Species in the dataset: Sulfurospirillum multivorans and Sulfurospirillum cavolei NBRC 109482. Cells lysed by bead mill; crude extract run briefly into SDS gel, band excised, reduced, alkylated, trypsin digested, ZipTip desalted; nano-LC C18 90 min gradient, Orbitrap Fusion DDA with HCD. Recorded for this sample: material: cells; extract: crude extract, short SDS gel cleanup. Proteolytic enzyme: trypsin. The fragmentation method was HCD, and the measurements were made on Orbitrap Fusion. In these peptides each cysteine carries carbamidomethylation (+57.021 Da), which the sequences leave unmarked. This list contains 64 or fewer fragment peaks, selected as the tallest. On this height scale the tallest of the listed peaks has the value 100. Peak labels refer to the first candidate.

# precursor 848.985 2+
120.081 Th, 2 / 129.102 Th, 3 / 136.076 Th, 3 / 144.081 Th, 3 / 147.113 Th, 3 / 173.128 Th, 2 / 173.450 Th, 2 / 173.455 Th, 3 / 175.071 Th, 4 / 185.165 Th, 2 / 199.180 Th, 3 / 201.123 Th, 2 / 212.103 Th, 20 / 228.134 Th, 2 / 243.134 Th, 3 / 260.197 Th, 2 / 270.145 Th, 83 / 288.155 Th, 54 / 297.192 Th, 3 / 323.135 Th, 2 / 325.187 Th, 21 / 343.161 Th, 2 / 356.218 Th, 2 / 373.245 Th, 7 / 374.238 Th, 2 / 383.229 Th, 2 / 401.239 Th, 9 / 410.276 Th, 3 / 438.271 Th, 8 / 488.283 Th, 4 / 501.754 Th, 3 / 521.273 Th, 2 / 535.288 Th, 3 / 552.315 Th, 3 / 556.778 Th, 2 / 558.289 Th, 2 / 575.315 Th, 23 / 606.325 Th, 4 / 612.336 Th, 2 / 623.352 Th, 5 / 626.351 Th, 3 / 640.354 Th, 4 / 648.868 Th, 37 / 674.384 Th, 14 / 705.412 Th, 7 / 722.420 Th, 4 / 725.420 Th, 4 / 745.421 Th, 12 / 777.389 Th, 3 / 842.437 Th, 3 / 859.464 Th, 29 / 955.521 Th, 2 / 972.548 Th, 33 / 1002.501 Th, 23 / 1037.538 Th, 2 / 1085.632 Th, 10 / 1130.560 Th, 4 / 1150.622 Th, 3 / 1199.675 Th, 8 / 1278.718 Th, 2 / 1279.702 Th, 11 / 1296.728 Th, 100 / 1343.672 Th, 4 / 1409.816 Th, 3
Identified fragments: 147.113 y1 +K | 260.197 y2 +L | 374.238 y3 +N | 488.283 y4 +N | 575.315 y5 +S | 674.384 y6 +V | 745.421 y7 +A | 859.464 y8 +N | 972.548 y9 +L | 1085.632 y10 +I | 1199.675 y11 +N | 1296.728 y12 +P | 648.868 y12²⁺ | 1409.816 y13 +L | 705.412 y13²⁺ | 175.071 b2 +SS | 288.155 b3 +L | 401.239 b4 +L | 612.336 b6 +PN | 725.420 b7 +I | 129.102 y1-H2O | 558.289 y5-NH3 | 842.437 y8-NH3 | 955.521 y9-NH3 | 1278.718 y12-H2O | 1279.702 y12-NH3 | 640.354 y12-NH3²⁺ | 270.145 b3-H2O | 383.229 b4-H2O | 373.245 a4 | 173.128 internal SL-CO | 201.123 internal SL | 212.103 internal PN | 228.134 internal NI | 325.187 internal LPN | 438.271 internal LLPN | 552.315 internal PNILN | 623.352 internal PNILNA
Proposed peptides:
  SSLLPNILNAVSNNLK - 99%
Mods: none; Chemical formula: C74H129N21O24; Calculated monoisotopic mass: 1695.9519 Da; Intensity explained: 85%; Bond coverage: 14 of 15; Order taken from the database: none